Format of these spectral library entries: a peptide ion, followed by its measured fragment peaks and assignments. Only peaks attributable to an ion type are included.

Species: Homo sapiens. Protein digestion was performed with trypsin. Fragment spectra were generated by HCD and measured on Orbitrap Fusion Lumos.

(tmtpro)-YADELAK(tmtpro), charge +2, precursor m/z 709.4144
305.214 47 intact tag
440.283 25 a1
451.320 100 y1
468.278 64 b1
522.357 71 y2
539.315 25 b2
635.442 42 y3
654.342 78 b3
700.407 11 parent-H2O(2+)
755.389 12 a4
764.484 49 y4
783.385 85 b4
868.474 13 a5
879.510 31 y5
896.468 94 b5
950.548 48 y6
967.506 65 b6
Certainty: 0.99